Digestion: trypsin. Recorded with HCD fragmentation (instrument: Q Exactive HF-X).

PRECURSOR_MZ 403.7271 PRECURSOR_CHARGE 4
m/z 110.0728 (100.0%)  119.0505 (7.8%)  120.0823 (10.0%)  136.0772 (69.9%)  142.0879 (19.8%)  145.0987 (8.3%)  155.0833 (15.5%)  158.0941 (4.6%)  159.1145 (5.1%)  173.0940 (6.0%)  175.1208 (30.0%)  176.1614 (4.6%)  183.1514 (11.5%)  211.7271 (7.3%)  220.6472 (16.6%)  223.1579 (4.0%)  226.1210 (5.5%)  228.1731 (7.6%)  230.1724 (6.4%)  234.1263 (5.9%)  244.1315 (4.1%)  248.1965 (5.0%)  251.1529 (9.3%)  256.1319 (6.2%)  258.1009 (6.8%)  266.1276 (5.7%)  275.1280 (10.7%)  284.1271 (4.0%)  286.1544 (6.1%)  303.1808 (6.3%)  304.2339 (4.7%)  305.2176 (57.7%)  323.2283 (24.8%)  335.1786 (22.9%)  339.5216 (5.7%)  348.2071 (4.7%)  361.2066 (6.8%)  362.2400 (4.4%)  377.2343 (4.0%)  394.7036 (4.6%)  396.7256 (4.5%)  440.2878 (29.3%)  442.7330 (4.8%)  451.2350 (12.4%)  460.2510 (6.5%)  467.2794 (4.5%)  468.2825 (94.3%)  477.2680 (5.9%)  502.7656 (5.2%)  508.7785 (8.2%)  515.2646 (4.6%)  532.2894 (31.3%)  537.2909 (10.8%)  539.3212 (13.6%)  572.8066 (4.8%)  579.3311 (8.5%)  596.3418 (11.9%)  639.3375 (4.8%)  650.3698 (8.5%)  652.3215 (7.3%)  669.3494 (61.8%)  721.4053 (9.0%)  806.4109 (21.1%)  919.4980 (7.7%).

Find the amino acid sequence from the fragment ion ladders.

The 4+ precursor ion, m/z 403.7271, has neutral mass 1610.879 Da.

Starting from water plus a proton (19.018), the y series reads from the C-terminus:
y1 175.1208: +156.1030 = R
y2 303.1808: +128.0600 = Q
y4 532.2894: +229.1086 = perhaps Q + T (order unknown)
y5 669.3494: +137.0600 = H
y6 806.4109: +137.0615 = H
y7 919.4980: +113.0871 = L/I
The whole peptide (MH+) lies 692.39 above the last y ion, matching a stretch of undetermined residues

b-ion series, N-terminus onward, starting at 1.007 (a proton):
b1 468.2825: +467.2752 = Y with the terminal +304.21
b2 539.3212: +71.0387 = A
b3 596.3418: +57.0206 = G

Joining the ladders at b 596.3418 and y 919.4980: 97.05 = P

What the steps support is (tmtpro)-YAGPLHH[229.1086]QR; they leave the rest open. L is written for L/I.

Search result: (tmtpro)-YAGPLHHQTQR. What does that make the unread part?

Gap 229.1086 -> QT (229.106)
Calculated mass 1610.860 Da; observed 1610.879 Da.

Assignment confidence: 0.99
Matched peaks: 110.0728 -> imm(H) | 136.0772 -> imm(Y) | 155.0833 -> int GP | 158.0941 -> y1-NH3 | 175.1208 -> y1 | 223.1579 -> int LH-CO | 226.1210 -> int AGP | 251.1529 -> int LH | 266.1276 -> int HQ | 275.1280 -> int HH | 286.1544 -> y2-NH3 | 303.1808 -> y2 | 305.2176 -> intact tag | 335.1786 -> y5++ | 339.5216 -> y8+++ | 348.2071 -> int PLH | 394.7036 -> y6-H2O++ | 440.2878 -> a1 | 460.2510 -> y7++ | 468.2825 -> b1 | 508.7785 -> y8++ | 515.2646 -> y4-NH3 | 532.2894 -> y4 | 537.2909 -> y9++ | 539.3212 -> b2 | 572.8066 -> y10++ | 596.3418 -> b3 | 652.3215 -> y5-NH3 | 669.3494 -> y5 | 806.4109 -> y6 | 919.4980 -> y7